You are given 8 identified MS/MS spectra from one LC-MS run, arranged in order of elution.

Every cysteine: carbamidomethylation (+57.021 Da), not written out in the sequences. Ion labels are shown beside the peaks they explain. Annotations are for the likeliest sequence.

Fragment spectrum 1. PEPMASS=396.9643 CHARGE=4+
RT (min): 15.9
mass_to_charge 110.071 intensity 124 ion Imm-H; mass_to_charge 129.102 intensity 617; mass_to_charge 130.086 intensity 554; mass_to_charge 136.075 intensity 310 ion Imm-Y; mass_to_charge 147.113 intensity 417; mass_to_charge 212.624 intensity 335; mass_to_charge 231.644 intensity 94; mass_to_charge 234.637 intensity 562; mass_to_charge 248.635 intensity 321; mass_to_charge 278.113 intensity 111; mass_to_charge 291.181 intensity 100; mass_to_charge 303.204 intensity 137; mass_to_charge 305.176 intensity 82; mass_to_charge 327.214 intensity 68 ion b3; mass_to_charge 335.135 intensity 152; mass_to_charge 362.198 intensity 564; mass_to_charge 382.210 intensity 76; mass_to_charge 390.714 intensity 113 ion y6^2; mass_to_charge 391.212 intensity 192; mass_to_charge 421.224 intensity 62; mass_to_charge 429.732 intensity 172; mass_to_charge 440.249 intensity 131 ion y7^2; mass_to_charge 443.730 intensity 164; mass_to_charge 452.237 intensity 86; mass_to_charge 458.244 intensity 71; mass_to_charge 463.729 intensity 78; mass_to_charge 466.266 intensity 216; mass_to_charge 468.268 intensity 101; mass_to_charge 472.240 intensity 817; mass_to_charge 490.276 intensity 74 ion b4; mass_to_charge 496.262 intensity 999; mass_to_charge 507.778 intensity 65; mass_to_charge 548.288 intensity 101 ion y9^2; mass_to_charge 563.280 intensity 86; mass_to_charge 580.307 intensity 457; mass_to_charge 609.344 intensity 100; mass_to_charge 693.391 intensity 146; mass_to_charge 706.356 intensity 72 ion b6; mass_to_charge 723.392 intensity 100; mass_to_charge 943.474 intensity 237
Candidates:
1) ARVYTDVNTHRPR - strong

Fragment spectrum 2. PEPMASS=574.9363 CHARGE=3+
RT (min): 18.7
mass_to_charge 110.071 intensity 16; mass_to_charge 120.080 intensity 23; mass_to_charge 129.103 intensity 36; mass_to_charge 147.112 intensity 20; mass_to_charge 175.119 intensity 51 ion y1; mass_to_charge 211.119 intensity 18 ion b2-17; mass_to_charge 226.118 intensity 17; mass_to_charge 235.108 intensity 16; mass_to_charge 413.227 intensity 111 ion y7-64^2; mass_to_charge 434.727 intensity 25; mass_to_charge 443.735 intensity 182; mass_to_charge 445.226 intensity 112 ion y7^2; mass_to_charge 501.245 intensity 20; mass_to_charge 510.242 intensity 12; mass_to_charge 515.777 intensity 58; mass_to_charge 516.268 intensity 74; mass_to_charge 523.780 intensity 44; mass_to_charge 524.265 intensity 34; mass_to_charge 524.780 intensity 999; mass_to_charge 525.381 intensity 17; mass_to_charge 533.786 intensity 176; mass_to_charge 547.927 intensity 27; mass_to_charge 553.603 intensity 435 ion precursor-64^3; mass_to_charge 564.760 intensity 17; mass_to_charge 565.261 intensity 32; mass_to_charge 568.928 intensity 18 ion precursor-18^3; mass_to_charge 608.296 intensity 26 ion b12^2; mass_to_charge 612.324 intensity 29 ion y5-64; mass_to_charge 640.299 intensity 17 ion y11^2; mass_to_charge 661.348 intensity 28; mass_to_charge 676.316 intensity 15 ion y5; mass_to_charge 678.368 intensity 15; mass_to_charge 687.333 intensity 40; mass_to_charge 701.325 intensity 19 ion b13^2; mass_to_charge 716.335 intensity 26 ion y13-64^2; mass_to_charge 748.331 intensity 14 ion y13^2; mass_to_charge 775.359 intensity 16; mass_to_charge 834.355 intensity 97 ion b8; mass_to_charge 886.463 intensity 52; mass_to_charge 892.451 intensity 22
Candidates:
1) ARTDSTSDGRPAWM(ox)R - strong
Protein match: Cytoplasmic dynein 1 heavy chain 1 (Dync1h1, Q9JHU4)

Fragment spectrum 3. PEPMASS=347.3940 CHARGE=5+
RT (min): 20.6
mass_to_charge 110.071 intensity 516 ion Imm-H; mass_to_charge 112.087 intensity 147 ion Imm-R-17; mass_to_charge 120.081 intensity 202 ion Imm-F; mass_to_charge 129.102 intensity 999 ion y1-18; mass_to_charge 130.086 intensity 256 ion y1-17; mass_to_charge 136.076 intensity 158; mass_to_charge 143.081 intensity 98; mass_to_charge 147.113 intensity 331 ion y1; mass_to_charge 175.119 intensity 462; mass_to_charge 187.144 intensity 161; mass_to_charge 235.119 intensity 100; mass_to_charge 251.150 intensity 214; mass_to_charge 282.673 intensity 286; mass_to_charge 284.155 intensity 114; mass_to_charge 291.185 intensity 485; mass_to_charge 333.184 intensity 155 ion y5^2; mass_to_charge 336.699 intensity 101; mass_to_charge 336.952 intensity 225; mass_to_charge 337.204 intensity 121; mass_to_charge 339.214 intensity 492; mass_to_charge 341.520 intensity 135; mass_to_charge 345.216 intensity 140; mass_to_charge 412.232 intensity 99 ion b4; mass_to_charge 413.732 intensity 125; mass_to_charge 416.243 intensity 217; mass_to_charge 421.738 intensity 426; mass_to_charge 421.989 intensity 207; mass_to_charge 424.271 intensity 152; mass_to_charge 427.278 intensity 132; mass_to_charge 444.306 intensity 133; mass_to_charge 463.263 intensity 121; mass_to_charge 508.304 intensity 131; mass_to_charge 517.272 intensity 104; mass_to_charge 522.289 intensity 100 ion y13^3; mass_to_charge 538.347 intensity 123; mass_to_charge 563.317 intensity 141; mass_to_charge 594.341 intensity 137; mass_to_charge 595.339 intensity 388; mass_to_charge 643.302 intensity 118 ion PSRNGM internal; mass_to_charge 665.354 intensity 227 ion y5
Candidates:
1) APSRNGMILKPHFHK - strong
Protein match: Large ribosomal subunit protein eL13 (Rpl13, P47963)

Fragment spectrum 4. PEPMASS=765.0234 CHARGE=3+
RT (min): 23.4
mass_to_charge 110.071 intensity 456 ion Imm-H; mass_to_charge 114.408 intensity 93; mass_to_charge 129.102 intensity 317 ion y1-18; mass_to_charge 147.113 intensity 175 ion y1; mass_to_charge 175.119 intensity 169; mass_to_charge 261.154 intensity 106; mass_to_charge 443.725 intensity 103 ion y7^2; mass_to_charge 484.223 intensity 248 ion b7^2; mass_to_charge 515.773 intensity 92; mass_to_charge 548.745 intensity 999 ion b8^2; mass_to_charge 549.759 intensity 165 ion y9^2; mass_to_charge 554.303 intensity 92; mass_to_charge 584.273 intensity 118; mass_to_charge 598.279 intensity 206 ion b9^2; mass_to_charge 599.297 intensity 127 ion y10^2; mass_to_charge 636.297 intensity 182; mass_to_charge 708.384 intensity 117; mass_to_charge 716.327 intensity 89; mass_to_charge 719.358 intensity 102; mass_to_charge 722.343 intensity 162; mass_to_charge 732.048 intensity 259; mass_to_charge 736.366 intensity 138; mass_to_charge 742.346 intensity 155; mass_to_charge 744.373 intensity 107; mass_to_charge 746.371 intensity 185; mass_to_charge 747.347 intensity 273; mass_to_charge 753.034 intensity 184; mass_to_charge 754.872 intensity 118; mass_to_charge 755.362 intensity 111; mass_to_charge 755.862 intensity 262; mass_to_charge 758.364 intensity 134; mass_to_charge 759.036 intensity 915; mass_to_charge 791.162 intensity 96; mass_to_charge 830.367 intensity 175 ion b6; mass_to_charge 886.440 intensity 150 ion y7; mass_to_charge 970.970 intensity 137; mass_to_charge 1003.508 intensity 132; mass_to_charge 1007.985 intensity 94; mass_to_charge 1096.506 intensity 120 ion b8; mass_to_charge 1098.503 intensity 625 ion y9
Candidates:
1) RFFESYHEVPDGTQCHRK - strong
Protein match: NADH dehydrogenase [ubiquinone] 1 alpha subcomplex subunit 11 (Ndufa11, Q9D8B4)

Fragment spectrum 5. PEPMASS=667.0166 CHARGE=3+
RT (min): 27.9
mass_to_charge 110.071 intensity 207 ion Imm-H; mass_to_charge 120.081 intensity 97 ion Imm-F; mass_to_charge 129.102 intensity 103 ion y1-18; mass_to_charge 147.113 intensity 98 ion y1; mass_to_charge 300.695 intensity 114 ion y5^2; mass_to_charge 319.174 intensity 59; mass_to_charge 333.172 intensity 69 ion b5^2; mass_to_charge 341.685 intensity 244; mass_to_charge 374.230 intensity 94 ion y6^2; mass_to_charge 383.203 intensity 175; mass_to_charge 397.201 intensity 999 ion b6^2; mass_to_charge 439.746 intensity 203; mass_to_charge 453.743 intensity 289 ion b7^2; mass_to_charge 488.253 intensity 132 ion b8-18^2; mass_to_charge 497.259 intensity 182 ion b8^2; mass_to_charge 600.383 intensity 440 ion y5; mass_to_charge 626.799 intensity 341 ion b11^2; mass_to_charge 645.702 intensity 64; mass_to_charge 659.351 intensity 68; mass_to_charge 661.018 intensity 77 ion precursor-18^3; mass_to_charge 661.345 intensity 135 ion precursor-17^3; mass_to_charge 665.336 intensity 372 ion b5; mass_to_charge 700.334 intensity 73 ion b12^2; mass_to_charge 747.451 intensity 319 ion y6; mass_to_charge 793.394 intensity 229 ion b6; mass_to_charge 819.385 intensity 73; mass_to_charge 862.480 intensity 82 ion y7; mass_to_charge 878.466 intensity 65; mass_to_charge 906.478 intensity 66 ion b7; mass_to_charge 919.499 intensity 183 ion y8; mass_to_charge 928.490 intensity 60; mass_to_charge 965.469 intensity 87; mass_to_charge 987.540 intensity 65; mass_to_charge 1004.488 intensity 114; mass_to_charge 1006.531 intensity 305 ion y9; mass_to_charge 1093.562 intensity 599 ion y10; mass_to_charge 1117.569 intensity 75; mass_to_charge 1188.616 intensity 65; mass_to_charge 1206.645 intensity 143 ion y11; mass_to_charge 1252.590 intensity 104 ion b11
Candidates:
1) IEREHQISSGDFPSLRK - very strong
Protein match: EH domain-containing protein 1 (Ehd1, Q9WVK4)

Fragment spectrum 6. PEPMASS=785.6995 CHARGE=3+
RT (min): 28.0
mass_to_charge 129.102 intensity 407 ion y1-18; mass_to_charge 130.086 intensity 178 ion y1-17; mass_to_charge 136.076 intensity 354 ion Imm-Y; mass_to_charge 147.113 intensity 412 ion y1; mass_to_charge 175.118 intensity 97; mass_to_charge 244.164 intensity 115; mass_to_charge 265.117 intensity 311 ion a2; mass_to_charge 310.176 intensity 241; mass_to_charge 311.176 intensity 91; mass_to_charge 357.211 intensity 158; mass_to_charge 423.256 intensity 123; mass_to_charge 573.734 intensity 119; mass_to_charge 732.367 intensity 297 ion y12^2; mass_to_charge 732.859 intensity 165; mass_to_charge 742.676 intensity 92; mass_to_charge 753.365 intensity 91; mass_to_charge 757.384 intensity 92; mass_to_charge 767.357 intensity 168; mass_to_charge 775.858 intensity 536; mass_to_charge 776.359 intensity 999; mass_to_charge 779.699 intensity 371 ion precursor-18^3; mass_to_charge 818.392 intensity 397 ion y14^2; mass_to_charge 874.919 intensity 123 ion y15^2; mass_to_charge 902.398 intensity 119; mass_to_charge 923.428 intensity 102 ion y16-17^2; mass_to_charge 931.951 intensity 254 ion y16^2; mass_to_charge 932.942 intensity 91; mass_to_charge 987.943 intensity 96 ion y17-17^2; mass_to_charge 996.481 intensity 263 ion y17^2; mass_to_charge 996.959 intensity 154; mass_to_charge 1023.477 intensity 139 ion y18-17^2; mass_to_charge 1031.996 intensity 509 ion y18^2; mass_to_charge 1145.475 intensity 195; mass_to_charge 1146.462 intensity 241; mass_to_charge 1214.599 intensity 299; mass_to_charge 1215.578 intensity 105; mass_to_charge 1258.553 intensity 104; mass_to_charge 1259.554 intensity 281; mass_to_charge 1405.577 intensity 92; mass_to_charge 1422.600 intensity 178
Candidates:
1) EYAENIGDGRSPEFRETEQK - strong
Protein match: Beta-catenin-like protein 1 (Ctnnbl1, Q9CWL8)

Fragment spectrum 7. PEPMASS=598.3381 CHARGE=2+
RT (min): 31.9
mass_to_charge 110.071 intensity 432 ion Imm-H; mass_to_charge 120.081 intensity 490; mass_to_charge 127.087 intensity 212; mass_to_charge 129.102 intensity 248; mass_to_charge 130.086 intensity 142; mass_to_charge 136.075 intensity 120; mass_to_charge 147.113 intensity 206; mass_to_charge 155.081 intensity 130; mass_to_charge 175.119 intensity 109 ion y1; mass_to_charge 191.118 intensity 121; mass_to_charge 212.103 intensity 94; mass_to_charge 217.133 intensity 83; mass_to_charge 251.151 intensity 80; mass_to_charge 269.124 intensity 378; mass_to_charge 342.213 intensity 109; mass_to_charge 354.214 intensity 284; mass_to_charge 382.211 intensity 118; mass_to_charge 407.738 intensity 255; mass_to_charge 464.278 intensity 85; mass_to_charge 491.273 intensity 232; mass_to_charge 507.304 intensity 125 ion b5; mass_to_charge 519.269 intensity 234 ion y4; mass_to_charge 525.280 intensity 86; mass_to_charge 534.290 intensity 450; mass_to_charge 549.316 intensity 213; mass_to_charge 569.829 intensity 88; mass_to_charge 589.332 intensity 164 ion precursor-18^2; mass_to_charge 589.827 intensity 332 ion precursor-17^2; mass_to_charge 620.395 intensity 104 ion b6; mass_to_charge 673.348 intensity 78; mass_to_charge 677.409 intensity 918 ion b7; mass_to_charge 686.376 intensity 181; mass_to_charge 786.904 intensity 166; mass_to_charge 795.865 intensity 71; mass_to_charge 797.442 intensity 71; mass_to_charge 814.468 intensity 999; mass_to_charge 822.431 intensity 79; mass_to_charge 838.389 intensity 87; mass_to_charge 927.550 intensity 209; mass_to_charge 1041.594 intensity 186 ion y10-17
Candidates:
1) HKAGLLGLCAR - strong
Protein match: Dehydrogenase/reductase SDR family member 4 (DHRS4, Q9BTZ2)

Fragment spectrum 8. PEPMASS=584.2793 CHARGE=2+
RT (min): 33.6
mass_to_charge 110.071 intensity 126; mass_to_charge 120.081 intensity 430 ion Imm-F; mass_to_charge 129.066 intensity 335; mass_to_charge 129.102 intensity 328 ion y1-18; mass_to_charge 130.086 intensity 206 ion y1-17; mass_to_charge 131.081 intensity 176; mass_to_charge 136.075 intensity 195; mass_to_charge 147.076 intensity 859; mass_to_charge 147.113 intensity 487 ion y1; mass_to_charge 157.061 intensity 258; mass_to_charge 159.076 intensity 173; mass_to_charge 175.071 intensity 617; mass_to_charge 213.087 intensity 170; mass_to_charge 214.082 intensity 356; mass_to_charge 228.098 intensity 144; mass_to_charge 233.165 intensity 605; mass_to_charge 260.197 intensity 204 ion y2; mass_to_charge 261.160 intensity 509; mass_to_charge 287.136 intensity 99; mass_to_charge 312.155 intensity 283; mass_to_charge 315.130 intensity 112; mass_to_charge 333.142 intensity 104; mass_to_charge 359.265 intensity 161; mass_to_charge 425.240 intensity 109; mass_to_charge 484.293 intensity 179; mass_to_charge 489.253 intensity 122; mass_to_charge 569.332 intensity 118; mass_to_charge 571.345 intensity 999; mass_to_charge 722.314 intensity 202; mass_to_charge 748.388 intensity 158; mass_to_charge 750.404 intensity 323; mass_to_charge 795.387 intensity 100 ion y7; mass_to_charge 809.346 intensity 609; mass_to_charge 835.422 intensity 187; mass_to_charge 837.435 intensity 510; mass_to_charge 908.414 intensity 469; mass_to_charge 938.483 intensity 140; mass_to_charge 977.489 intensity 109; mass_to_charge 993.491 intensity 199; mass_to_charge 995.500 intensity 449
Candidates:
1) ATAESFEDGLK - strong
Protein match: Nuclear receptor corepressor 1 (Ncor1, Q60974)

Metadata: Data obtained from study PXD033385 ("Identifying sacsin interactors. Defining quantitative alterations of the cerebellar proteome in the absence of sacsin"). The study's record names Homo sapiens and Mus musculus. The protease used was trypsin. The fragmentation method was HCD.